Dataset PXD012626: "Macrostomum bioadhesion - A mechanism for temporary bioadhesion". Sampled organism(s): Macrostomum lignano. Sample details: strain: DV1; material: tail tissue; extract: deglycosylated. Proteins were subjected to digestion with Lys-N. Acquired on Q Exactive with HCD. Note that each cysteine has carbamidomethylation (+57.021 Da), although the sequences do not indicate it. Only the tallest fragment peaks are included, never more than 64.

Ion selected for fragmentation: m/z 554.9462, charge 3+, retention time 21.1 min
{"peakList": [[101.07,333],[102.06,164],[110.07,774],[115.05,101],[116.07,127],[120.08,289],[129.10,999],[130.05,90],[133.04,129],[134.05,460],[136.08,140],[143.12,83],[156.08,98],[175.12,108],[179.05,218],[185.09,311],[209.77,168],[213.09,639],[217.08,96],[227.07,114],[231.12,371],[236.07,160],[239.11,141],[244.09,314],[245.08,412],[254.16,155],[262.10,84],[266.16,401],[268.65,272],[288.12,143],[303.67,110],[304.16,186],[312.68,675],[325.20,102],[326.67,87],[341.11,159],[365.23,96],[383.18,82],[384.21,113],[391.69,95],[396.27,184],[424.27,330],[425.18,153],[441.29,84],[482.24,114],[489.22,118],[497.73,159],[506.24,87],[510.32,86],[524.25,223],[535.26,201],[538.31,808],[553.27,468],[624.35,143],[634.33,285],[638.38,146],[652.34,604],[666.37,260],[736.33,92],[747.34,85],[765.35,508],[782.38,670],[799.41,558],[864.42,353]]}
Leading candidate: KHTDAVPDPRAVNQD
Reliability: near certain
Alternatives: none
Formula: C69H111N23O25
Calculated monoisotopic mass: 1661.8121 Da
Precursor mass error: +2.8 ppm
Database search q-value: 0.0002
Neutral mass: 1661.817 Da
Residues the ladder does not order: K1-H2, T3-D4, P7-D8, P9-N13
What each peak is:
* 538.31 = int. PRAVN
* 110.07 = imm H
* 782.38 = y7-NH3+
* 652.34 = b6+
* 799.41 = y7+
* 553.27 = b5+
* 134.05 = y1+
* 245.08 = y2-NH3+
* 266.16 = b2+
* 864.42 = b8+
* 101.07 = imm Q
* 424.27 = int. PRAV
* 244.09 = y2-H2O+
* 634.33 = b6-H2O+
* 666.37 = int. PRAVNQ
* 535.26 = b5-H2O+
* 497.73 = y9-NH3++
* 425.18 = int. HTDA
* 624.35 = a6+
* 288.12 = int. TDA
* 482.24 = b4+
* 325.20 = int. PRA
* 391.69 = y7-NH3++
* 326.67 = b6++
* 262.10 = y2+